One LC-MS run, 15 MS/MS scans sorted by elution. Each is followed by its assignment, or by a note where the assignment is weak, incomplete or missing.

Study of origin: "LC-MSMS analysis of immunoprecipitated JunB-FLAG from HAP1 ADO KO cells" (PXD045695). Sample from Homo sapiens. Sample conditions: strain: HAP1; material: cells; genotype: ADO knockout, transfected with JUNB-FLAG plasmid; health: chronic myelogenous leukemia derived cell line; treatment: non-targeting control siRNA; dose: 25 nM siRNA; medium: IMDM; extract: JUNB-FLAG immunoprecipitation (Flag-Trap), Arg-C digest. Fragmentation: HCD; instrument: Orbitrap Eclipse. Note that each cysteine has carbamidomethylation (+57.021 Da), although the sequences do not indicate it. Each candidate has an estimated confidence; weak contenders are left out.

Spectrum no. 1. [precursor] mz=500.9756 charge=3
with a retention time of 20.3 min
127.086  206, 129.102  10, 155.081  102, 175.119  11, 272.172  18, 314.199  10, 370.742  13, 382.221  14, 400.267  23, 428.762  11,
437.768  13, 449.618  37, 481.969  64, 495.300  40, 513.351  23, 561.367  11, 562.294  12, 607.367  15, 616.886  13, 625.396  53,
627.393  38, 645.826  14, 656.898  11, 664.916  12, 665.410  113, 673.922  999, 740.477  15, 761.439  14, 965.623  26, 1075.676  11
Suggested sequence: GPPQRPKLNLKPR
Posterior probability: 99%
Next best: none found
Ion assignments: y1 (175.119); y2 (272.172); y3 (400.267); y4 (513.351); y5 (627.393); y5^2 (314.199); y6 (740.477); y6^2 (370.742); y8 (965.623); y9^2 (561.367); y10^2 (625.396); y11^2 (673.922); y11^3 (449.618); y12^3 (481.969); b2 (155.081); b7 (761.439); b8^2 (437.768); y10-NH3^2 (616.886); y11-NH3^2 (665.410); b8-H2O^2 (428.762); a2 (127.086); precursor-NH3^3 (495.300); internal PQR (382.221); internal PQRPK (607.367)

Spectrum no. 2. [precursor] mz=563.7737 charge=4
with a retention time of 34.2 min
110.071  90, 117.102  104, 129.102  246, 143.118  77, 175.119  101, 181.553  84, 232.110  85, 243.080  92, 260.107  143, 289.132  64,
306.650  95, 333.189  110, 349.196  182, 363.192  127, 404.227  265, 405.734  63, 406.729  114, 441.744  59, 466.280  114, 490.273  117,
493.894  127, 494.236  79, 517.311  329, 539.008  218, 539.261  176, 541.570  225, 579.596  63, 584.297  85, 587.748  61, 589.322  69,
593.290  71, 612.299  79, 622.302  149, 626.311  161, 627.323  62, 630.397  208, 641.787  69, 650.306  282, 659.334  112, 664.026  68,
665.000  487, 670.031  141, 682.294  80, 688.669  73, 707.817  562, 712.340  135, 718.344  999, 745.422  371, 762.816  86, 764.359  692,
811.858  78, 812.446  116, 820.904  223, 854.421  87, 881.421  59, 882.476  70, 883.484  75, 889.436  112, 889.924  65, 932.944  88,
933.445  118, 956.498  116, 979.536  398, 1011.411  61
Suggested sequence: VCKSHLLDCCPHDILAGTR
Posterior probability: 99%
Next best: none found
Ion assignments: y1 (175.119); y3 (333.189); y4 (404.227); y5 (517.311); y6 (630.397); y7 (745.422); y8 (882.476); y8^2 (441.744); y9 (979.536); y9^2 (490.273); y11^2 (650.306); y12^2 (707.817); y13^2 (764.359); y14^2 (820.904); y15^2 (889.436); y15^3 (593.290); y16^2 (932.944); y16^3 (622.302); y17^3 (665.000); y18^3 (718.344); y18^4 (539.008); b2 (260.107); b5 (612.299); b5^2 (306.650); b6^2 (363.192); b13^2 (811.858); b13^3 (541.570); y11-NH3^2 (641.787); a2 (232.110); a5 (584.297); internal CK (289.132); internal KSHL (466.280); H immonium (110.071); y18^4 M+1 (539.261); y8 M+1 (883.484); y16^2 M+1 (933.445)

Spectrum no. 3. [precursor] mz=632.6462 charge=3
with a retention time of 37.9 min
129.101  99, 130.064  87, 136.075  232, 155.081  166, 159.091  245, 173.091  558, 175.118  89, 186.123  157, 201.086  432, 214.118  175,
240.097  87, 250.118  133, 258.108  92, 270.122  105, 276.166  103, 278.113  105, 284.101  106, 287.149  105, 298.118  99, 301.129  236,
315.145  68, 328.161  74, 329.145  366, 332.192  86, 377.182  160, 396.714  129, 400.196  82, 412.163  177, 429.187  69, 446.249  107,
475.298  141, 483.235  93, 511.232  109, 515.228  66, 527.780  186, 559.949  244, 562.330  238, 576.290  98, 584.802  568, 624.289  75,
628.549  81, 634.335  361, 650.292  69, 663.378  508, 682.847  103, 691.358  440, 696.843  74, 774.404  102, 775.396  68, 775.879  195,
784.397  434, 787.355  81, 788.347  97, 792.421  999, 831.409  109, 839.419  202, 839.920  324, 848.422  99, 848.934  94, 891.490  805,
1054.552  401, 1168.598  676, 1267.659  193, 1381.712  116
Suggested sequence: AEQWNVNYVETSAKTR
Posterior probability: 99%
Next best: none found
Ion assignments: y1 (175.118); y2 (276.166); y4 (475.298); y5 (562.330); y6 (663.378); y6^2 (332.192); y7 (792.421); y7^2 (396.714); y8 (891.490); y8^2 (446.249); y9 (1054.552); y9^2 (527.780); y10 (1168.598); y10^2 (584.802); y11 (1267.659); y11^2 (634.335); y12 (1381.712); y12^2 (691.358); y13^2 (784.397); y14^2 (848.422); b2 (201.086); b3 (329.145); b4 (515.228); y7-H2O (774.404); y7-NH3 (775.396); y10-NH3^2 (576.290); y12-NH3^2 (682.847); y13-NH3^2 (775.879); y14-H2O^2 (839.419); y14-NH3^2 (839.920); a2 (173.091); internal NV-CO (186.123); internal NV (214.118); internal EQ-H2O (240.097); internal NY-CO (250.118); internal EQ (258.108); internal NY (278.113); internal QW-CO (287.149); internal WN (301.129); internal QW (315.145); internal NVN (328.161); internal VNY (377.182); internal WNV (400.196); internal QWN (429.187); Y immonium (136.075); W immonium (159.091)

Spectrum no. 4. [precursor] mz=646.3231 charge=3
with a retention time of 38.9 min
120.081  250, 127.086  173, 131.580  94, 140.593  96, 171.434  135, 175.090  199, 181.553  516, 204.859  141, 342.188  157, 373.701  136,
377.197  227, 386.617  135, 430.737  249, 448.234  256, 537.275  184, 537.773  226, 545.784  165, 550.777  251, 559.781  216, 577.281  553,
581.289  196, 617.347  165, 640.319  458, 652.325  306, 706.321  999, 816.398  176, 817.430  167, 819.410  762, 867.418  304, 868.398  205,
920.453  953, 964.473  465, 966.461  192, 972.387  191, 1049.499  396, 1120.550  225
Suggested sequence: RQGKFEAAETLEEAAMR
Posterior probability: 99%
Next best: none found
Ion assignments: y3 (377.197); y4 (448.234); y5 (577.281); y6 (706.321); y7 (819.410); y8 (920.453); y9 (1049.499); y10 (1120.550); b3 (342.188); b5 (617.347); b6^2 (373.701); b7 (817.430); b10^2 (559.781); b15^2 (816.398); b10-H2O^2 (550.777); precursor-H2O^3 (640.319); F immonium (120.081)
Probably co-isolated: AMNQQHMMPSQAFQMR (3+), giving y4 (581.289); y5 (652.325); y7 (867.418); y8 (964.473); b8 (972.387)

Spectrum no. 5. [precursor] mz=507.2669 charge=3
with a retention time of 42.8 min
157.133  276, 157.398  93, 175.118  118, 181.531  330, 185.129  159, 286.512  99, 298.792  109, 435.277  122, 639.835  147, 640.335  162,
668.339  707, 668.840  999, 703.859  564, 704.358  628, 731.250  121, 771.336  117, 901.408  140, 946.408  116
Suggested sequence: LAGSGEGERLDFLR
Posterior probability: 90%
Next best: none found
Ion assignments: y1 (175.118); y3 (435.277); y11^2 (639.835); y12^2 (668.339); y13^2 (703.859); b2 (185.129); a2 (157.133); y11^2 M+1 (640.335); y12^2 M+1 (668.840); y13^2 M+1 (704.358)

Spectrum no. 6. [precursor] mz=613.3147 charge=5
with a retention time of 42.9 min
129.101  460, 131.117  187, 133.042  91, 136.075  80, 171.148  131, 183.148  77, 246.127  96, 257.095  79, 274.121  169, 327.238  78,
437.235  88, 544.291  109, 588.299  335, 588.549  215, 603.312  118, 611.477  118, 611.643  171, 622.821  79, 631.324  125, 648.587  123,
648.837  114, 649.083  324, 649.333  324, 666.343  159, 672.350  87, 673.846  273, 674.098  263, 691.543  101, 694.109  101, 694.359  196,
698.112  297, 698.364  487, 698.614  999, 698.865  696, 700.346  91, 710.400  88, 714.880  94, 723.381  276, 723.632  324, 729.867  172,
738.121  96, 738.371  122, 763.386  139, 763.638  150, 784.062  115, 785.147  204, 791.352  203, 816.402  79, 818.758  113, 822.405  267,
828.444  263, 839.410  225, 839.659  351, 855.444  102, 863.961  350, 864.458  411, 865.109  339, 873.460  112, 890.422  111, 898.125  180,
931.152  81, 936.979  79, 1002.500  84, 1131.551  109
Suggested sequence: LCPTHADSLNNLANIKREQGNIEEAVR
Posterior probability: 90%
Next best: none found
Ion assignments: y5 (603.312); y12^2 (714.880); y14^2 (828.444); y15^2 (863.961); y22^3 (818.758); y24^3 (898.125); b2 (274.121); b16^3 (588.299); y15-NH3^2 (855.444); a2 (246.127); C(cam) immonium (133.042); y15^2 M+1 (864.458)

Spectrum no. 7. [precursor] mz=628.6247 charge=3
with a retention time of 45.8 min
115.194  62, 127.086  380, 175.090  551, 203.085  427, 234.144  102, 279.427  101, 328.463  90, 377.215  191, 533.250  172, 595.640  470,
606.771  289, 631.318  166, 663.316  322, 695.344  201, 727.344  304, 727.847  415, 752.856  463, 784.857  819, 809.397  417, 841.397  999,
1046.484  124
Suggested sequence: AMLDQLM[+15.9949]GTSRDGDTTR
Posterior probability: 90%
Next best: none found
Ion assignments: y3 (377.215); y10^2 (533.250); y11^2 (606.771); y12^2 (663.316); y13^2 (727.344); y14^2 (784.857); y15^2 (841.397); b2 (203.085); y13-CH4SO^2 (695.344); y14-CH4SO^2 (752.856); y15-CH4SO^2 (809.397); b10-H2O (1046.484); a2 (175.090); y13^2 M+1 (727.847)

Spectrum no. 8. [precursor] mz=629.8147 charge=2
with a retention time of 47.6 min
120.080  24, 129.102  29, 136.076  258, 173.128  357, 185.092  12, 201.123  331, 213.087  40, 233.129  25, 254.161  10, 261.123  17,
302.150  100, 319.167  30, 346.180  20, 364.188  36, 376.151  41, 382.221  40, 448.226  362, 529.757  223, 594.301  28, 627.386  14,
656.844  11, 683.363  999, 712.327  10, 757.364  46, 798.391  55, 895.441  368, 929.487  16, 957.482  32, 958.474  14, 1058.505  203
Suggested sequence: TVYPDPRGAPW
Posterior probability: 98%
Next best: none found
Ion assignments: y2 (302.150); y6 (683.363); y7 (798.391); y8 (895.441); y8^2 (448.226); y9 (1058.505); y9^2 (529.757); b2 (201.123); b3 (364.188); b9 (957.482); b3-H2O (346.180); a2 (173.128); a9 (929.487); internal PD-CO (185.092); internal PD (213.087); internal YP-CO (233.129); internal PR (254.161); internal YP (261.123); internal YPD (376.151); internal PRGA (382.221); internal PDPRGA (594.301); Y immonium (136.076)

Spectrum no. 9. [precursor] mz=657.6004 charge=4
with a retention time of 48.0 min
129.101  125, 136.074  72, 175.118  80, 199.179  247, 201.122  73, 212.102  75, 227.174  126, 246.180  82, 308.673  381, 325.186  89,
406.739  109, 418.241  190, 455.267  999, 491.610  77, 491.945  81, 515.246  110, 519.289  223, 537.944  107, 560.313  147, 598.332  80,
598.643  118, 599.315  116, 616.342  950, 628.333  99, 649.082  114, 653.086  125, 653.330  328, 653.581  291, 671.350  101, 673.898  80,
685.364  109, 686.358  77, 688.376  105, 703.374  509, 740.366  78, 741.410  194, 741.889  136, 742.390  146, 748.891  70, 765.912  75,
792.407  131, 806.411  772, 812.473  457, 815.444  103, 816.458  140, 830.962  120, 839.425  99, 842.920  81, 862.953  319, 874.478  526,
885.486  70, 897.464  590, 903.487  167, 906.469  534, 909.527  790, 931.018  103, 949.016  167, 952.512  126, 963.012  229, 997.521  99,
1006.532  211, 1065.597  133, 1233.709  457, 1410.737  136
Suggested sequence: APEPRVIDREGVYEISLSPTGVSR
Posterior probability: 90%
Next best: none found
Ion assignments: y1 (175.118); y4 (418.241); y5 (519.289); y6 (616.342); y6^2 (308.673); y7 (703.374); y8 (816.458); y9 (903.487); b13^2 (741.889); b14^2 (806.411); b14^3 (537.944); b15^2 (862.953); b16^2 (906.469); b17^2 (963.012); b18^2 (1006.532); b18^3 (671.350); y6-H2O (598.332); y6-NH3 (599.315); y7-H2O (685.364); y9-H2O (885.486); b16-H2O^2 (897.464); b18-H2O^2 (997.521); internal IS (201.122); Y immonium (136.074); b13^2 M+1 (742.390)

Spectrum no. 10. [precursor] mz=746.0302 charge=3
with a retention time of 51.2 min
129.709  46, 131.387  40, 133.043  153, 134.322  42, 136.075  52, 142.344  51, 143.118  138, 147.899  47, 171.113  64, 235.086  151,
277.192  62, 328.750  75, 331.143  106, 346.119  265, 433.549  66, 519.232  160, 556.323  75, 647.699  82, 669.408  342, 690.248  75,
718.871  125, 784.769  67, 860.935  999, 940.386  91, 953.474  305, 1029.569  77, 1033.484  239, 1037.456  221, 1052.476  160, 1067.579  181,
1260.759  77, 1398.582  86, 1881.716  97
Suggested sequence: AVCGQPGMPRDPWDLPVGQR
Posterior probability: 90%
Next best: none found
Ion assignments: y5 (556.323); y6 (669.408); y9 (1067.579); y15^2 (860.935); y17^2 (953.474); y18^2 (1033.484); b2 (171.113); b3 (331.143); b10-NH3 (1037.456); b10-NH3^2 (519.232); a2 (143.118); internal CGQ (346.119); C(cam) immonium (133.043)

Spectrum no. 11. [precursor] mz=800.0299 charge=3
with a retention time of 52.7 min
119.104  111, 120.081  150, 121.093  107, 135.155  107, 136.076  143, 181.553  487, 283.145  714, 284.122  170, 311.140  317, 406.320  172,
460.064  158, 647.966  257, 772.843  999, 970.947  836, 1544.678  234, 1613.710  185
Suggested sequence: FYFPEGLPDTCSNHEQTLSR
Posterior probability: 60%
Next best: something unlisted (prob. 40%)
Ion assignments: y13 (1544.678); y13^2 (772.843); y17^2 (970.947); b2 (311.140); a2 (283.145); internal PEG (284.122); F immonium (120.081); Y immonium (136.076)

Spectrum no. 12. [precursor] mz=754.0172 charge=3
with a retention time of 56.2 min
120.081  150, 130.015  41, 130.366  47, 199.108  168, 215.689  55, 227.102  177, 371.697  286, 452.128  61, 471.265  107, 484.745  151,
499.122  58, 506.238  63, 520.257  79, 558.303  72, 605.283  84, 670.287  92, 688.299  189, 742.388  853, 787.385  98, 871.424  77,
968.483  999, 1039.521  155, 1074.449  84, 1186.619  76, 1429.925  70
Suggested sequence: SAMDSPVPASMFAPEPSSPGAAR
Posterior probability: 90%
Next best: none found
Ion assignments: y5 (471.265); y6 (558.303); y8 (742.388); y8^2 (371.697); y9 (871.424); y10 (968.483); y10^2 (484.745); y11 (1039.521); b7 (688.299); b7-H2O (670.287); internal PE-CO (199.108); internal PE (227.102); F immonium (120.081)

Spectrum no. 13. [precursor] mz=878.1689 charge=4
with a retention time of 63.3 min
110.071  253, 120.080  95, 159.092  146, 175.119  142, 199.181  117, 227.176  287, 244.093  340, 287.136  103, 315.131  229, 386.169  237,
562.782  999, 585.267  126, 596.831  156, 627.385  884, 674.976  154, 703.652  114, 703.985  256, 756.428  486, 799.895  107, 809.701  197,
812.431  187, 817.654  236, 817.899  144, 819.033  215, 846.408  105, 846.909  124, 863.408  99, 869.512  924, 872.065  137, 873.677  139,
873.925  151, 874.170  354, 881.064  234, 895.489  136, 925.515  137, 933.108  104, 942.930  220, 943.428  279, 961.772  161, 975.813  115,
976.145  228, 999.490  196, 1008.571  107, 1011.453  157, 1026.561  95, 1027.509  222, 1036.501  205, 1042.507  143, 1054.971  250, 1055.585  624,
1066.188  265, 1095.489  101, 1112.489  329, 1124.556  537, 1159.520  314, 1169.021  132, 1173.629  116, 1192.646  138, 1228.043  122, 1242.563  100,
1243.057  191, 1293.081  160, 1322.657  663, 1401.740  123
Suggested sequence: GADAAQAKVLTFLDSHCECNEHWLEPLLER
Posterior probability: 99%
Next best: none found
Ion assignments: y1 (175.119); y5 (627.385); y6 (756.428); y7 (869.512); y8 (1055.585); y9 (1192.646); y9^2 (596.831); y14^2 (942.930); y15^2 (1011.453); y16^2 (1054.971); y16^3 (703.652); y17^2 (1112.489); y18^2 (1169.021); y19^2 (1242.563); y20^2 (1293.081); y22^3 (933.108); y23^3 (975.813); y24^3 (999.490); b3 (244.093); b4 (315.131); b5 (386.169); b7 (585.267); b9 (812.431); b10 (925.515); b11 (1026.561); b12 (1173.629); b14 (1401.740); b21^2 (1159.520); b22^2 (1228.043); b22^3 (819.033); b23^3 (881.064); b25^3 (961.772); y2-NH3 (287.136); precursor-H2O^4 (873.677); precursor-NH3^4 (873.925); internal LL-CO (199.181); internal LL (227.176); H immonium (110.071); F immonium (120.080); W immonium (159.092); y16^3 M+1 (703.985); precursor-NH3^4 M+1 (874.170); y14^2 M+1 (943.428); y23^3 M+1 (976.145); y19^2 M+1 (1243.057)

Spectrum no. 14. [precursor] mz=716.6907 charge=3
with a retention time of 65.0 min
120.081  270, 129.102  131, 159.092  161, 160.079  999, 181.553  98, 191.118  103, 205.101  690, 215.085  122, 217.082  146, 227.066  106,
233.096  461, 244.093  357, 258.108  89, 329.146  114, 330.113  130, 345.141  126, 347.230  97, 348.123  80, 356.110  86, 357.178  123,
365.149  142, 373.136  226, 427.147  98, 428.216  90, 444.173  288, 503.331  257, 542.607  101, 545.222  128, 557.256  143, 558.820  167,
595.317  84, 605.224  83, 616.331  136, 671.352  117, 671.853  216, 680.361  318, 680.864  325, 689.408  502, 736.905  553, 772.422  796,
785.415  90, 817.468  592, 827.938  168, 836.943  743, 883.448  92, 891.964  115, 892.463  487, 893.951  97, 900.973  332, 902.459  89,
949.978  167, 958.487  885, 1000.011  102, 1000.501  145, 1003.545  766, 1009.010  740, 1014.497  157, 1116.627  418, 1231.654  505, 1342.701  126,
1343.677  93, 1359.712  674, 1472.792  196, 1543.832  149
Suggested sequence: MTDQEAIQDLWQWRKSL
Posterior probability: 99%
Next best: none found
Ion assignments: y3 (347.230); y4 (503.331); y5 (689.408); y6 (817.468); y7 (1003.545); y8 (1116.627); y8^2 (558.820); y9 (1231.654); y9^2 (616.331); y10 (1359.712); y10^2 (680.361); y11 (1472.792); y11^2 (736.905); y12 (1543.832); y12^2 (772.422); y13^2 (836.943); y14^2 (900.973); y15^2 (958.487); y16^2 (1009.010); b2 (233.096); b3 (348.123); b5 (605.224); y10-NH3 (1342.701); y10-H2O^2 (671.352); y10-NH3^2 (671.853); y13-H2O^2 (827.938); y14-H2O^2 (891.964); y14-NH3^2 (892.463); y15-NH3^2 (949.978); y16-H2O^2 (1000.011); y16-NH3^2 (1000.501); b2-H2O (215.085); b3-H2O (330.113); a2 (205.101); internal TD (217.082); internal DQ (244.093); internal QE (258.108); internal QEA (329.146); internal TDQ (345.141); internal IQD (357.178); internal DQE (373.136); internal AIQD (428.216); internal DQEA (444.173); W immonium (159.092); y10^2 M+1 (680.864)

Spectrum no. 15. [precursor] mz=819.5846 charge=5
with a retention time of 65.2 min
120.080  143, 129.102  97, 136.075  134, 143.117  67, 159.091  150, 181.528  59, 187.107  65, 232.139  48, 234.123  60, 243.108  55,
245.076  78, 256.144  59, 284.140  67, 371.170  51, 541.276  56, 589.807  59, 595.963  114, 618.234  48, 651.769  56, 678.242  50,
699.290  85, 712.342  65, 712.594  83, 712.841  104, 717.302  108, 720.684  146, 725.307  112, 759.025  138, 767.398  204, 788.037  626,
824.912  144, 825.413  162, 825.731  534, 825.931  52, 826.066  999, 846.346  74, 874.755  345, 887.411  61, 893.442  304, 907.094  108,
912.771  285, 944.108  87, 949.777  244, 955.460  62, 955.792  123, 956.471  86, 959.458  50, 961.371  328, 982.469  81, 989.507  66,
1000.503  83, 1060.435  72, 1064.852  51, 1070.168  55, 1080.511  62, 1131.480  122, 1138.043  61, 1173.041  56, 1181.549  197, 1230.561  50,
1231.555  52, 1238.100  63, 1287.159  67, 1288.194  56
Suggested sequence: GLPWSCSVEDVQNFLSDCTIHDGAAGVHFIYTREGR
Posterior probability: 90%
Next best: none found
Ion assignments: y2 (232.139); y9^2 (589.807); y14^2 (767.398); y15^2 (824.912); y16^2 (893.442); y16^3 (595.963); y18^2 (1000.503); y19^2 (1080.511); y19^3 (720.684); y20^2 (1138.043); y20^3 (759.025); y21^2 (1181.549); y21^3 (788.037); y22^2 (1238.100); y22^3 (825.731); y23^3 (874.755); y24^3 (912.771); y25^3 (955.460); b5 (541.276); b8 (887.411); b10 (1131.480); b11 (1230.561); y21-NH3^2 (1173.041); a2 (143.117); internal SV (187.107); internal QN (243.108); internal ED (245.076); internal PW-CO (256.144); internal PW (284.140); internal PWS (371.170); internal PWSCS (618.234); internal PWSCSV (717.302); F immonium (120.080); Y immonium (136.075); W immonium (159.091); y15^2 M+1 (825.413); y22^3 M+1 (826.066); y25^3 M+1 (955.792); b11 M+1 (1231.555)